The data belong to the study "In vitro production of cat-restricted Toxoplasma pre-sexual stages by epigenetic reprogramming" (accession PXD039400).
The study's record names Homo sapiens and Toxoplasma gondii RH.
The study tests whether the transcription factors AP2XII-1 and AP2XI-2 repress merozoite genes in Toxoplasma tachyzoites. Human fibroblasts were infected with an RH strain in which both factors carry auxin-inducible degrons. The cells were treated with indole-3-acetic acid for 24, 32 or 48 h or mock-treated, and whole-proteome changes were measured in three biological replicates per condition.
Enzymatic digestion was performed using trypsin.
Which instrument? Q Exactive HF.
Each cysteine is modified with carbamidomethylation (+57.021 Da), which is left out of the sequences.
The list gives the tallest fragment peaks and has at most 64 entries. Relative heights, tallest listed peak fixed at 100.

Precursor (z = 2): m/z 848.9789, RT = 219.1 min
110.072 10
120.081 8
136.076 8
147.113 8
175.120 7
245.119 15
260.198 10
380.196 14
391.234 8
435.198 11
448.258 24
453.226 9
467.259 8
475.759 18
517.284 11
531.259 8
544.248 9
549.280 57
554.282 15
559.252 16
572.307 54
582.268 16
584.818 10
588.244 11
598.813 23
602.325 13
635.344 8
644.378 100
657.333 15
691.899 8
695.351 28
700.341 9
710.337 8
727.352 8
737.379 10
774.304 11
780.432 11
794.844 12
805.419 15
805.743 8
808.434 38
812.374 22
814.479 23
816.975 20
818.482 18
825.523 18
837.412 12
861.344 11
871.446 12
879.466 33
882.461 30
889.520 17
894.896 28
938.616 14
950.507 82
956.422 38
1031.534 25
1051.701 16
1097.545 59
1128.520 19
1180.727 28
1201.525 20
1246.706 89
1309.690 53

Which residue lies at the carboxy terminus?
Lysine (K)

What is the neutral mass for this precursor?
Subtract 1.00728 from the m/z and multiply the result by 2: 1695.943 Da.

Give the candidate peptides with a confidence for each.
FPAHELIAAM[+15.9949]VAAVLK [99%]

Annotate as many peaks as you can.
imm(H) = 110.072, imm(F) = 120.081, y(1) = 147.113, y(2) = 260.198, int. HEL = 380.196, int. PAHE = 435.198, b(4) = 453.226, b(9) 2+ = 475.759, b(10) 2+ = 549.280, b(5) = 582.268, b(11) 2+ = 598.813, b(6) = 695.351, b(7) = 808.434, precursor-CH4SO 2+ = 816.975, y(8) = 818.482, y(9)-CH4SO = 825.523, b(8) = 879.466, y(9) = 889.520, b(9) = 950.507, b(10) = 1097.545, y(12)-CH4SO = 1180.727

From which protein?
Pyrophosphate--fructose 6-phosphate 1-phosphotransferase (BN1205_067980, B9Q857, Toxoplasma gondii), residues 1026 to 1041.